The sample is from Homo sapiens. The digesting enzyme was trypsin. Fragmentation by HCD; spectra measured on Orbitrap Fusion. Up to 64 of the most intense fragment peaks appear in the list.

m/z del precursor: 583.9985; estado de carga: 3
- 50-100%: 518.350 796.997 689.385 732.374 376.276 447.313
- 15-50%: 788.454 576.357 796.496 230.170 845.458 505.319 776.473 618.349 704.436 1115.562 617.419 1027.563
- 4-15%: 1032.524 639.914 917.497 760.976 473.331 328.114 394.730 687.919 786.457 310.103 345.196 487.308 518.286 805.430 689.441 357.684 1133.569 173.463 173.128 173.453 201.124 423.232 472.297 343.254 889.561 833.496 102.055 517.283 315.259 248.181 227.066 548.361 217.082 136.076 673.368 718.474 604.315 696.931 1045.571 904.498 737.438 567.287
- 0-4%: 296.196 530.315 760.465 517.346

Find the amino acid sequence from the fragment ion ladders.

In neutral form, the 3+ precursor at m/z 583.9985 has a mass of 1748.974 Da.

y ladder, read from the C-terminal end, beginning with water plus a proton (19.018):
y1 376.276: +357.258 = K(+229.16)
y2 447.313: +71.037 = A
y3 518.350: +71.037 = A
y4 617.419: +99.069 = V
y6 833.496: +216.077 = perhaps D + T, or E + S (order unknown)
Remainder from the last y ion to MH+: 916.48 = residues not identified by this step

b-ion ladder, read starting at the N-terminus, from a single proton (1.007):
b 487.308: +486.301 = perhaps R + T, after taking off the terminal +229.16 (order unknown)
b 618.349: +131.041 = M
b 689.385: +71.036 = A
b 788.454: +99.069 = V
b 917.497: +129.043 = E
b 1032.524: +115.027 = D
b 1133.569: +101.045 = T

The steps fix [486.301 Da]MAVEDTVAAK(tmt), where a mass stands for residues that they leave open.

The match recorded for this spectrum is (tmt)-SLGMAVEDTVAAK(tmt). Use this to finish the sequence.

(tmt)-SLG weighs 486.300, for the gap of 486.301.
Whole peptide: calculated 1748.975 Da, measured 1748.974.

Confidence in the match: 0.99
Assignments: y3 518.350; b5 689.385; y1 376.276; y2 447.313; b6 788.454; intact tag 230.170; b4 618.349; b9-18 1115.562; y4 617.419; b8 1032.524; b7 917.497; b3 487.308; b9 1133.569; internal-TV-28 173.128; internal-TV 201.124; y6 833.496; imm. E 102.055; internal-DT 217.082